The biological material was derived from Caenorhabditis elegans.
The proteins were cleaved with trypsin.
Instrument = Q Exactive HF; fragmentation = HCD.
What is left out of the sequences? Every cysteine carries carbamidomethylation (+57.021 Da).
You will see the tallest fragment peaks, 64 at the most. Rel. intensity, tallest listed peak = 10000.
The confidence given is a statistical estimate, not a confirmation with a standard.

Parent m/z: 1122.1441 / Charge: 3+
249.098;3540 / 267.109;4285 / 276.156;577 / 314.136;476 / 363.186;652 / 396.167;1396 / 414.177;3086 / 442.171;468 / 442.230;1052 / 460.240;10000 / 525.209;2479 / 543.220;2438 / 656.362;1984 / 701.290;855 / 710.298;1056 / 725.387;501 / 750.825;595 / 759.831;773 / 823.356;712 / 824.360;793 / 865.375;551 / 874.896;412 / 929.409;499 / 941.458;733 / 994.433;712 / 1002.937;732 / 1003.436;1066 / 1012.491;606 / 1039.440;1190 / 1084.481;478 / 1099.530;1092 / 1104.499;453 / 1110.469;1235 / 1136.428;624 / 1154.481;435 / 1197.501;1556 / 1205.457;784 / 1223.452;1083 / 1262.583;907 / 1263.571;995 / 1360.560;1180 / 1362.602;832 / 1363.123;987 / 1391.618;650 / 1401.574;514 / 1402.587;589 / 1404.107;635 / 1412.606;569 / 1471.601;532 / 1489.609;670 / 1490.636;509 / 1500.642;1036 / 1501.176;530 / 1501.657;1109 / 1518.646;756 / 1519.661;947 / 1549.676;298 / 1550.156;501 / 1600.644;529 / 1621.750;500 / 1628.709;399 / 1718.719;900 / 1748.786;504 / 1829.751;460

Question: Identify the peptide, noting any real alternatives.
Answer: EHFEPEDDHSPVVQTQEYSASES[Phospho]PVPSEK (0.98)

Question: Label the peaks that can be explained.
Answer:
y2 276.156
y3 363.186
y4 460.240
y6 656.362
y7 823.356
y9 1039.440
y10 1110.469
y11 1197.501
y12 1360.560
y13 1489.609
y15 1718.719
y27^2+ 1549.676
b2 267.109
b3 414.177
b4 543.220
b9 1136.428
b10 1223.452
b12^2+ 710.298
b13 1518.646
b13^2+ 759.831
b17^2+ 1002.937
y4-H2O 442.230
y7-H3PO4 725.387
y9-H3PO4 941.458
y10-H3PO4 1012.491
y11-H3PO4 1099.530
y12-H3PO4 1262.583
y13-H3PO4 1391.618
y13-H2O 1471.601
y14-NH3 1600.644
y16-H3PO4 1748.786
y16-NH3 1829.751
y16-H3PO4^2+ 874.896
y25-H3PO4^2+ 1362.602
y25-H2O^2+ 1402.587
b2-H2O 249.098
b3-H2O 396.167
b4-H2O 525.209
b10-H2O 1205.457
b12-H2O 1401.574
b12-H2O^2+ 701.290
b13-H2O 1500.642
b13-H2O^2+ 750.825
b14-H2O 1628.709
b15-H2O^2+ 865.375
b16-H2O^2+ 929.409
b17-NH3^2+ 994.433
b20-H2O^2+ 1154.481
b25-H3PO4^2+ 1404.107
internal-PSE 314.136
b17^2+ isotope 1003.436
b13-H2O isotope 1501.657
b13 isotope 1519.661

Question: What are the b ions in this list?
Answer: b2, b3, b4, b9, b10, b12, b13 and b17.

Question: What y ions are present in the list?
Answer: y2, y3, y4, y6, y7, y9, y10, y11, y12, y13, y15 and y27.